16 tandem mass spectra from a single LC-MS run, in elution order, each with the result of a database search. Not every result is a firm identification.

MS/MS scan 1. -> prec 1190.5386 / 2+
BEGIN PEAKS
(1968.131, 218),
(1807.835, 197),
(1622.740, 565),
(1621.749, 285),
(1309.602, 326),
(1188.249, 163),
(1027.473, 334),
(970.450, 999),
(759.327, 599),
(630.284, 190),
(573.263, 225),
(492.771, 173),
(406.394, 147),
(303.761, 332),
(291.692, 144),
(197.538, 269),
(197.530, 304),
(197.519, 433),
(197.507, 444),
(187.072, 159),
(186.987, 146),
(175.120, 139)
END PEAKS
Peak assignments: 970.450 is y10 | 1027.473 is y11 | 1309.602 is y14 | 1621.749 is y18 | 187.072 is b2 | 573.263 is b6 | 630.284 is b7 | 759.327 is b8
What it could be:
#1 GESGNKGEP[+15.9949]GAAGPQGPP[+15.9949]GPSGEEGK | unlikely, 35%

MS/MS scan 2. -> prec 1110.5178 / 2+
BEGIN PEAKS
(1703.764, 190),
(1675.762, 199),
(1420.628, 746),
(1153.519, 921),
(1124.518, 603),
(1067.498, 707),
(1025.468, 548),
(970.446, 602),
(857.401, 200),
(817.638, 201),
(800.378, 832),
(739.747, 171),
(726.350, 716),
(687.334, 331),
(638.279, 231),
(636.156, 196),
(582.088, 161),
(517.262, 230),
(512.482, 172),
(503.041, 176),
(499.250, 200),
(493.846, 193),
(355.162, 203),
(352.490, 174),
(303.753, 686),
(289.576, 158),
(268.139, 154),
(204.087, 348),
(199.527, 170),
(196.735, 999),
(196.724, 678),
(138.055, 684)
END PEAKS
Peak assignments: 517.262 is y5 | 687.334 is y7 | 800.378 is y8 | 857.401 is y9 | 970.446 is y10 | 1067.498 is y11 | 1124.518 is y12 | 726.350 is b8 | 1025.468 is b11 | 1153.519 is b13 | 1420.628 is b16 | 1703.764 is b19 | 499.250 is y5-18 | 1675.762 is a19 | 355.162 is int EAGP
What it could be:
#1 GETGPAGRP[+15.9949]GEAGPP[+15.9949]GP[+15.9949]P[+15.9949]GP[+15.9949]AGEK | unlikely, 35%

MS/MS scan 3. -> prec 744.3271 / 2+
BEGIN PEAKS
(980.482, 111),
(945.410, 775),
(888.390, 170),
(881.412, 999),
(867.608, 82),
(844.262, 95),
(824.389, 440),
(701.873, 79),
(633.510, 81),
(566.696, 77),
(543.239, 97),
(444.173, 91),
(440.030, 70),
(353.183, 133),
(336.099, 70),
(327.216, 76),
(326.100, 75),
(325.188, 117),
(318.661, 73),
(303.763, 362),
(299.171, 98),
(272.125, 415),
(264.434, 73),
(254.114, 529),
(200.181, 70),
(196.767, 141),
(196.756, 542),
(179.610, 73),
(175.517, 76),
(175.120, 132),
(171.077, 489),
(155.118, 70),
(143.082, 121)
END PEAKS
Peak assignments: 175.120 is y1 | 888.390 is y8 | 945.410 is y9 | 444.173 is b5 | 543.239 is b6 | 824.389 is y8-64 | 881.412 is y9-64 | 980.482 is y10-64
What it could be:
#1 GDP[+15.9949]GTVGP[+15.9949]P[+15.9949]GPM[+15.9949]GER | unlikely, 15%
#2 GDP[+15.9949]GTVGPP[+15.9949]GP[+15.9949]M[+15.9949]GER | unlikely, 15%
#3 GDP[+15.9949]GTVGP[+15.9949]P[+15.9949]GP[+15.9949]MGER | unlikely, 5%
Positional isomers that this scan does not fully resolve.

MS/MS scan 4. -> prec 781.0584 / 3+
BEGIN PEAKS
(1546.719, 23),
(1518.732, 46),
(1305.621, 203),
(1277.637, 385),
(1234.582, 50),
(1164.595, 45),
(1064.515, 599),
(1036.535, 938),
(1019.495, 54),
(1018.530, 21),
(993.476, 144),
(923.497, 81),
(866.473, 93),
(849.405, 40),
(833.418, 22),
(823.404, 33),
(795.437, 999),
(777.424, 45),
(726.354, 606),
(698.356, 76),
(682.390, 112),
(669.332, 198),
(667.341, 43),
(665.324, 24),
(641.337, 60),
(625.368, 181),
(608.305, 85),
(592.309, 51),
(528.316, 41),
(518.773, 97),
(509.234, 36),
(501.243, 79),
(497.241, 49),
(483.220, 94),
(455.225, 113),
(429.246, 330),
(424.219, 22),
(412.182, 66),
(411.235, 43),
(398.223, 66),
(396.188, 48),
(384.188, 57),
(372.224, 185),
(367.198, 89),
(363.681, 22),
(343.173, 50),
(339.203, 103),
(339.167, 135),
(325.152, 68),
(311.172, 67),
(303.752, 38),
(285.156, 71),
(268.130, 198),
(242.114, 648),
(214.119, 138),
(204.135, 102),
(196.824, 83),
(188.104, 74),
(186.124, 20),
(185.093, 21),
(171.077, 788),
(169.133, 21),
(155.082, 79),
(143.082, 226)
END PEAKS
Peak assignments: nothing assigned
What it could be: not identified

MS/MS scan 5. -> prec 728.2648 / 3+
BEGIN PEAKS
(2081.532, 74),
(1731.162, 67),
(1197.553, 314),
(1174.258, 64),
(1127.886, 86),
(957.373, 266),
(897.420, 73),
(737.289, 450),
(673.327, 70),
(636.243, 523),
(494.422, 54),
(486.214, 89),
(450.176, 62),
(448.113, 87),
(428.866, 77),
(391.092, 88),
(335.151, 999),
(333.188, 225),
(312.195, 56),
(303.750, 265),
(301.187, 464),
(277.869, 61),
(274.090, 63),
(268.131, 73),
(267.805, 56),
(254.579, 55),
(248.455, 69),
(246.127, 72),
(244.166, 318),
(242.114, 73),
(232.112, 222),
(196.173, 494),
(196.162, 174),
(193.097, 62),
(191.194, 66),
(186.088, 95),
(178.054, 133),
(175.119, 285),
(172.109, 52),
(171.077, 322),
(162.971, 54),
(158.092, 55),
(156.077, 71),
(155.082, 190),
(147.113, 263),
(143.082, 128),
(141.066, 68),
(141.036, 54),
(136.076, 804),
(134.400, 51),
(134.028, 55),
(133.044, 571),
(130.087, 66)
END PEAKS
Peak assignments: 175.119 is y1 | 335.151 is y2 | 450.176 is y3 | 636.243 is y5 | 737.289 is y6 | 957.373 is y8 | 158.092 is y1-17 | 133.044 is a1 | 232.112 is a2 | 391.092 is int C[+57.0215]DD | 448.113 is int C[+57.0215]DDG | 136.076 is Y immonium
What it could be:
#1 C[+57.0215]VNGMC[+57.0215]IC[+57.0215]DDGYTGEDC[+57.0215]R as its M+1 isotope | possible, 60%
#2 C[+57.0215]VN[+0.9840]GMC[+57.0215]IC[+57.0215]DDGYTGEDC[+57.0215]R | unlikely, 25%
A deamidated peptide is hard to tell from a heavier isotope of the unmodified one.

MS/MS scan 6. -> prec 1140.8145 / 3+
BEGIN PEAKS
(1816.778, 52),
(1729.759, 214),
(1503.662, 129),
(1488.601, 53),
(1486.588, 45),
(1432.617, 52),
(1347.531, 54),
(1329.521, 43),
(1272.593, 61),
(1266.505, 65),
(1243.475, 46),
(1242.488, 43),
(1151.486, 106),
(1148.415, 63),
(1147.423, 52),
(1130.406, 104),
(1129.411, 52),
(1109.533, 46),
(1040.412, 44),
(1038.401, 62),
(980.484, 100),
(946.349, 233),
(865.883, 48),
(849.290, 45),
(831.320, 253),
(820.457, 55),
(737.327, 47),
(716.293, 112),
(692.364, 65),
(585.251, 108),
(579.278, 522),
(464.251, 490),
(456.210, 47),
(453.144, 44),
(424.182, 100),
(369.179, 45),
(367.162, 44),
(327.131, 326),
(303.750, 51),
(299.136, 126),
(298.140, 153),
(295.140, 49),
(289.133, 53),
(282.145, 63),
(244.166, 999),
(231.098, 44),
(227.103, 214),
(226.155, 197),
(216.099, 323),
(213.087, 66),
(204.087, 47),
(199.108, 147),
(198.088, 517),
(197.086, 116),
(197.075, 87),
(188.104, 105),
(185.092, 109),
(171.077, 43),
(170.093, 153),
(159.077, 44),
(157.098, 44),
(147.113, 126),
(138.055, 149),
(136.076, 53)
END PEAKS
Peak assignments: 147.113 is y1 | 244.166 is y2 | 464.251 is y4 | 579.278 is y5 | 692.364 is y6 | 820.457 is y7 | 980.484 is y8 | 1109.533 is y9 | 1272.593 is y10 | 1432.617 is y11 | 1503.662 is y12 | 1729.759 is y14 | 1816.778 is y15 | 216.099 is b3 | 226.155 is y2-18 | 198.088 is b3-18 | 327.131 is b4-18 | 424.182 is b5-18 | 188.104 is a3 | 157.098 is int PS-28 | 159.077 is int GT | 185.092 is int PS | 199.108 is int EP-28 | 213.087 is int TE-18 | 227.103 is int EP | 231.098 is int TE | 282.145 is int PPS | 289.133 is int C[+57.0215]K | 298.140 is int PEA | 369.179 is int PPSS | 453.144 is int C[+57.0215]YE | 456.210 is int PPSSS | 585.251 is int PPSSSE | 136.076 is Y immonium
What it could be:
#1 GGTEPPSSSEMDDNSLSPEAC[+57.0215]YEC[+57.0215]KIN[+0.9840]GYPK | probable, 90%
Mods: carbamidomethylation on C21, carbamidomethylation on C24 and deamidation on N27
Calculated mass: 3419.4116 Da
Matched intensity: 70%
Backbone bonds with an ion: 14 of 30

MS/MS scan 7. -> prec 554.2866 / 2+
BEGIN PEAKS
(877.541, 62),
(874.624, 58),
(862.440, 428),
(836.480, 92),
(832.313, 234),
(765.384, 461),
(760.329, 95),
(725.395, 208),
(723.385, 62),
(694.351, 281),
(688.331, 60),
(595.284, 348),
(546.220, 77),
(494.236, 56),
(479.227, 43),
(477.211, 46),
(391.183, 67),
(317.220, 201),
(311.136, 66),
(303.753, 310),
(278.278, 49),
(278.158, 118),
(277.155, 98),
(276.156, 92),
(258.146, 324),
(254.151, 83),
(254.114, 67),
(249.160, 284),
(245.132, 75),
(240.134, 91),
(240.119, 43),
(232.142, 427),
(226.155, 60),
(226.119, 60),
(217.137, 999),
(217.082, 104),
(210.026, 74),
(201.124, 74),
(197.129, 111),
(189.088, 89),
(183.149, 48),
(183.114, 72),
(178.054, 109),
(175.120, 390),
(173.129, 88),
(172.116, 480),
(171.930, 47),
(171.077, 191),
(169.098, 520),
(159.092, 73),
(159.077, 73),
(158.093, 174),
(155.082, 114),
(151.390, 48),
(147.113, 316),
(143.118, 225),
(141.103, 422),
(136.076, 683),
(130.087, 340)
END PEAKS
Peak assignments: 175.120 is y1 | 232.142 is y2 | 494.236 is y4 | 595.284 is y5 | 694.351 is y6 | 765.384 is y7 | 862.440 is y8 | 245.132 is b2 | 158.093 is y1-17 | 477.211 is y4-17 | 217.137 is a2
What it could be:
#1 MLPAVTFDGR as its M+1 isotope | probable, 90%
Mods: none
Calculated mass: 1105.5590 Da
Matched intensity: 34%
Backbone bonds with an ion: 7 of 9

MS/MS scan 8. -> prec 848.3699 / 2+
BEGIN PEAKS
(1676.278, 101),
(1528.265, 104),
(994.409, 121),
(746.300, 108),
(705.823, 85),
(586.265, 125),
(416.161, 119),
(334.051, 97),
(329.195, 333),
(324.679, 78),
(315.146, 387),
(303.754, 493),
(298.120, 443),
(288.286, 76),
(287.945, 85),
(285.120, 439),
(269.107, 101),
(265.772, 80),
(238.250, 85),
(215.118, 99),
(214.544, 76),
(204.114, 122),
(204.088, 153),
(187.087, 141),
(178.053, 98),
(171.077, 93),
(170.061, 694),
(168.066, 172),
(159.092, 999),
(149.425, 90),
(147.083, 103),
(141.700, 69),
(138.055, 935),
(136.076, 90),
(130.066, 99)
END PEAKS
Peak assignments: 285.120 is y2 | 416.161 is y3 | 586.265 is y5 | 746.300 is y6 | 994.409 is y8 | 315.146 is b2 | 298.120 is b2-17 | 159.092 is W immonium
What it could be:
#1 WQQGTTFTC[+57.0215]AVMHE | probable, 90%
Mods: carbamidomethylation on C9
Calculated mass: 1694.7181 Da
Matched intensity: 37%
Backbone bonds with an ion: 6 of 13

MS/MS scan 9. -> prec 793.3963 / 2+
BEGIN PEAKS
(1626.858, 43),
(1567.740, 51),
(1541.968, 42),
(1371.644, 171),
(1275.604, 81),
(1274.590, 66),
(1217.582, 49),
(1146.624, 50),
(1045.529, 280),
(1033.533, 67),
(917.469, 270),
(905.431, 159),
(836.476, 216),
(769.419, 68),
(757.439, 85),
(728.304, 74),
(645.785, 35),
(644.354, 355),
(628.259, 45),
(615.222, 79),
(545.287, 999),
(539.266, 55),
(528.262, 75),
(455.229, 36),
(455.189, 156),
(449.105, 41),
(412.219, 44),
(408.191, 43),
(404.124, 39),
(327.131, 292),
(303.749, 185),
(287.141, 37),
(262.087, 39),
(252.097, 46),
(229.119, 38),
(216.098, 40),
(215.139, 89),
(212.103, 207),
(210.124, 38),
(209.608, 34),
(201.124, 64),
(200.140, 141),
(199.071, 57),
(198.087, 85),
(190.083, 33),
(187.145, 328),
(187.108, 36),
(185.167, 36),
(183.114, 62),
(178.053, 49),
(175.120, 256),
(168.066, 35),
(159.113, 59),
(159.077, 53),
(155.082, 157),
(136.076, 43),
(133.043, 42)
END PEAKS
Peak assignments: 175.120 is y1 | 545.287 is y4 | 644.354 is y5 | 757.439 is y6 | 917.469 is y7 | 1045.529 is y8 | 1217.582 is y10 | 1274.590 is y11 | 1371.644 is y12 | 215.139 is b2 | 528.262 is y4-17 | 187.145 is a2 | 155.082 is int PG | 212.103 is int PGG | 327.131 is int PGGN[+0.9840] | 404.124 is int N[+0.9840]QC[+57.0215] | 455.189 is int PGGN[+0.9840]Q | 615.222 is int PGGN[+0.9840]QC[+57.0215] | 133.043 is C(cam) immonium | 1275.604 is y11 13C
What it could be:
#1 TLPGGN[+0.9840]QC[+57.0215]IVPIC[+57.0215]R | confident, 98%
Mods: deamidation on N6, carbamidomethylation on C8 and carbamidomethylation on C13
Calculated mass: 1584.7752 Da
Matched intensity: 64%
Backbone bonds with an ion: 9 of 13

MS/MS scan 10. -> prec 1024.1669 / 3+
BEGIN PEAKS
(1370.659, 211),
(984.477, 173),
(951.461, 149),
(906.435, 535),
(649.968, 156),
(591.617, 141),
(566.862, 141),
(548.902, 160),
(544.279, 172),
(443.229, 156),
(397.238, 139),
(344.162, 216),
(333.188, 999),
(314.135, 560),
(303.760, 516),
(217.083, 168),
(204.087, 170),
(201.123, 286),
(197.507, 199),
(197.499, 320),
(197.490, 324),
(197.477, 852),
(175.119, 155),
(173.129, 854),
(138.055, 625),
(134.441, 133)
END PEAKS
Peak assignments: 175.119 is y1 | 333.188 is y3 | 906.435 is y9 | 1370.659 is y26^2 | 201.123 is b2 | 173.129 is a2 | 314.135 is int PDT
What it could be:
#1 SLQPDTPYTVTVVPVYTEGDGGRTSDTGR as its M+2 isotope | possible, 50%
#2 SLQ[+0.9840]PDTPYTVTVVPVYTEGDGGRTSDTGR as its M+1 isotope | unlikely, 10%
A deamidated peptide is hard to tell from a heavier isotope of the unmodified one.

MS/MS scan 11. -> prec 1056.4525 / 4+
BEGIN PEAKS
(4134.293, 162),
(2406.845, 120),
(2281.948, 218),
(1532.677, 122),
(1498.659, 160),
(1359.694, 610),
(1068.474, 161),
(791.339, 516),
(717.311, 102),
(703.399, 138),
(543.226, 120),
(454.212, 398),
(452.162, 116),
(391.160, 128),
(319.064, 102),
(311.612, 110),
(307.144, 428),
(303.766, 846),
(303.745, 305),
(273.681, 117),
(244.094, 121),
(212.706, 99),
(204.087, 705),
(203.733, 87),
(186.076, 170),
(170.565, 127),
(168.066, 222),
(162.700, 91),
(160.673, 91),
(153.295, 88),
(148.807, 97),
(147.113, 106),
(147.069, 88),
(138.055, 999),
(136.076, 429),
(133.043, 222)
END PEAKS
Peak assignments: 147.113 is y1 | 307.144 is y2 | 454.212 is y3 | 791.339 is y6 | 391.160 is b3 | 244.094 is int GGE | 543.226 is int PGIC[+57.0215]D | 133.043 is C(cam) immonium | 136.076 is Y immonium
What it could be:
#1 FNEVTQKC[+57.0215]EDIDEC[+57.0215]STIPGIC[+57.0215]DGGEC[+57.0215]TNTVSSYFC[+57.0215]K as its M+2 isotope | possible, 55%

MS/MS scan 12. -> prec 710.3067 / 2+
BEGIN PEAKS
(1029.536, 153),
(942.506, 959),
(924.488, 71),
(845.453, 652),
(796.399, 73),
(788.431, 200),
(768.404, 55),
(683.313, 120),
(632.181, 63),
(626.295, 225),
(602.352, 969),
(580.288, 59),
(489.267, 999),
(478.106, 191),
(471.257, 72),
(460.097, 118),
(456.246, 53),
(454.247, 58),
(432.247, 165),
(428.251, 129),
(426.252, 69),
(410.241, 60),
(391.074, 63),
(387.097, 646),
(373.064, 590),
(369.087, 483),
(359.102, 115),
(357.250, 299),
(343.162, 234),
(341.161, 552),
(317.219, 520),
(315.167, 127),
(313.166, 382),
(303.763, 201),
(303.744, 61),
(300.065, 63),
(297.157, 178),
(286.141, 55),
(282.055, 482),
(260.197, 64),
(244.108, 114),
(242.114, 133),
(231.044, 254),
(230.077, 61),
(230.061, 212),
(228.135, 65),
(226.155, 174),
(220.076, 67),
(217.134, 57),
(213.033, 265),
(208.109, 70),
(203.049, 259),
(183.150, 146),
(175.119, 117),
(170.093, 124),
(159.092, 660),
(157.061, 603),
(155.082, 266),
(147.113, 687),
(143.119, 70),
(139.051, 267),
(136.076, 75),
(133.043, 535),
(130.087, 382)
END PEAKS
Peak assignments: 147.113 is y1 | 260.197 is y2 | 317.219 is y3 | 432.247 is y4 | 489.267 is y5 | 602.352 is y6 | 788.431 is y7 | 845.453 is y8 | 942.506 is y9 | 1029.536 is y10 | 231.044 is b2 | 391.074 is b3 | 478.106 is b4 | 632.181 is b6 | 130.087 is y1-17 | 471.257 is y5-18 | 924.488 is y9-18 | 213.033 is b2-18 | 373.064 is b3-18 | 460.097 is b4-18 | 203.049 is a2 | 155.082 is int PG | 230.077 is int GDG | 242.114 is int SPG | 244.108 is int GW | 286.141 is int IGD | 341.161 is int PGW | 343.162 is int IGDG | 454.247 is int PGWI | 626.295 is int PGWIGD | 133.043 is C(cam) immonium | 159.092 is W immonium
What it could be:
#1 C[+39.9949]SC[+57.0215]SPGWIGDGIK | likely, 75%

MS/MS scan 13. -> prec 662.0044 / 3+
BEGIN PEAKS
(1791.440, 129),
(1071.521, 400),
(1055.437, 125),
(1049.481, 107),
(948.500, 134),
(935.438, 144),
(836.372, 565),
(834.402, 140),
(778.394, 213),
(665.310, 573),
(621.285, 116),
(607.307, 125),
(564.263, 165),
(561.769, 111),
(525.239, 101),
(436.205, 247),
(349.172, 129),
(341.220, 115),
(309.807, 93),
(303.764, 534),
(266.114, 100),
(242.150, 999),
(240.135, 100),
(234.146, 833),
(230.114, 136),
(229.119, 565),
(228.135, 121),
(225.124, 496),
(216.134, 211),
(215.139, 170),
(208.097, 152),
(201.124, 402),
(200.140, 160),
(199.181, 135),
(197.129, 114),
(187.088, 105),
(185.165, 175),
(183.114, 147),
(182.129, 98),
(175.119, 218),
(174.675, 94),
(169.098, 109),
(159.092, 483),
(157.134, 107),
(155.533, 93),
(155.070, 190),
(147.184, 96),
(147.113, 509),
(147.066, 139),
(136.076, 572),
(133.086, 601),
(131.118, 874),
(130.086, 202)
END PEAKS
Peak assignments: 147.113 is y1 | 234.146 is y2 | 349.172 is y3 | 436.205 is y4 | 564.263 is y5 | 665.310 is y6 | 778.394 is y7 | 948.500 is y9 | 242.150 is b2 | 341.220 is b3 | 607.307 is b5 | 836.372 is b7 | 935.438 is b8 | 130.086 is y1-17 | 216.134 is y2-18 | 225.124 is b2-17 | 183.114 is int VT-18 | 197.129 is int LT-18 | 200.140 is int QV-28 | 201.124 is int VT | 215.139 is int LT | 228.135 is int QV | 229.119 is int LD | 230.114 is int TQ
What it could be:
#1 LQVELDNVTGLLTQSDSK plus an aluminium ion in place of three protons (+23.958 Da), site not determined | probable, 90%

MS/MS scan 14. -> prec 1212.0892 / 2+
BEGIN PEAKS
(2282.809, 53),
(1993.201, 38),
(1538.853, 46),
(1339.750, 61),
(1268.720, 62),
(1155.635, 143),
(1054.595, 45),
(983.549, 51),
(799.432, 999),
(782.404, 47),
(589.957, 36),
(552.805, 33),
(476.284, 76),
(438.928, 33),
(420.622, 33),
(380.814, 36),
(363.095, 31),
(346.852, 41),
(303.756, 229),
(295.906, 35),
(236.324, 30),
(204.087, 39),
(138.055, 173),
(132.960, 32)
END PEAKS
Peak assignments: 476.284 is y4 | 799.432 is y7 | 983.549 is y9 | 1054.595 is y10 | 1155.635 is y11 | 1268.720 is y12 | 1339.750 is y13 | 1538.853 is y15 | 782.404 is y7-17 | 363.095 is int C[+57.0215]SD
What it could be:
#1 ASC[+57.0215]SDSEFAQALTAAIPPESLTR as its M+1 isotope | probable, 90%
Mods: carbamidomethylation on C3
Calculated mass: 2421.1482 Da
Matched intensity: 65%
Backbone bonds with an ion: 8 of 22

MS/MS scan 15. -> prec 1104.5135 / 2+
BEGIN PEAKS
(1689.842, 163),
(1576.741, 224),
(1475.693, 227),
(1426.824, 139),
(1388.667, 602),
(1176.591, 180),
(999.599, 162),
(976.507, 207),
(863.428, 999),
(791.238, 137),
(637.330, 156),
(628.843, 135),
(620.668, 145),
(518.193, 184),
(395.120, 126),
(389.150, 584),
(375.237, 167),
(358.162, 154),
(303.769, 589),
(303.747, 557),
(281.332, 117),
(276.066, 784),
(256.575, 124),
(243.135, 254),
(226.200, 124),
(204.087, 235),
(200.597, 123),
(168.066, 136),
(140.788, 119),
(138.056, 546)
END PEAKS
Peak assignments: 375.237 is y3 | 637.330 is y5 | 863.428 is y7 | 976.507 is y8 | 1176.591 is y10 | 1388.667 is y12 | 1475.693 is y13 | 1576.741 is y14 | 1689.842 is y15 | 276.066 is b2 | 389.150 is b3 | 518.193 is b4 | 243.135 is int LE | 358.162 is int DLE
What it could be:
#1 C[+57.0215]DLELTSPDAEIPEFDLSR as its M+1 isotope | confident, 99%
Mods: carbamidomethylation on C1
Calculated mass: 2206.0100 Da
Matched intensity: 58%
Backbone bonds with an ion: 11 of 18

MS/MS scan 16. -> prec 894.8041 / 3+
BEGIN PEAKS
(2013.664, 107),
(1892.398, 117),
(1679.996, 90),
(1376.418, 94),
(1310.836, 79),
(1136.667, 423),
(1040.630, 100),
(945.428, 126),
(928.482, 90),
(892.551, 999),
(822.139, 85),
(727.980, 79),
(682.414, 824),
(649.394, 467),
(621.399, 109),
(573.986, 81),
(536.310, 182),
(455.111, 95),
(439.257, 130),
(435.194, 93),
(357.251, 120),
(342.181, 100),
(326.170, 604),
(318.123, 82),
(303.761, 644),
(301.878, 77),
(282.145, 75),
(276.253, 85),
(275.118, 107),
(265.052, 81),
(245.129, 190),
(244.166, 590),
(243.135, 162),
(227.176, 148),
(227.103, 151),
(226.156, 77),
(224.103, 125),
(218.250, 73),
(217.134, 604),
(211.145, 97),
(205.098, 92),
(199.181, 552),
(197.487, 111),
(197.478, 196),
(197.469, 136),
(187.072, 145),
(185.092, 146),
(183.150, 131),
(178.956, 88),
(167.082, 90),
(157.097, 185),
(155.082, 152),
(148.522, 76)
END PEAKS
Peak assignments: 244.166 is y2 | 357.251 is y3 | 682.414 is y6 | 892.551 is y8 | 1136.667 is y10 | 227.176 is b2 | 226.156 is y2-18 | 199.181 is a2 | 282.145 is int PSP | 326.170 is int PEV | 342.181 is int PFP | 439.257 is int LPEV | 536.310 is int PLPEV | 649.394 is int PLPEVL
What it could be:
#1 LLEGEEC[+57.0215]RIGFGPSPFPLPEVLPK as its M+1 isotope | probable, 90%
Mods: carbamidomethylation on C7
Calculated mass: 2680.3935 Da
Matched intensity: 50%
Backbone bonds with an ion: 6 of 23

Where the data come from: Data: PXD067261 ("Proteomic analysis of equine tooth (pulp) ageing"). The sample is from Equus caballus. Sample details: material: dental pulp of cheek tooth; extract: guanidine hydrochloride extract. Cleavage enzyme: trypsin. Instrument = Q Exactive HF.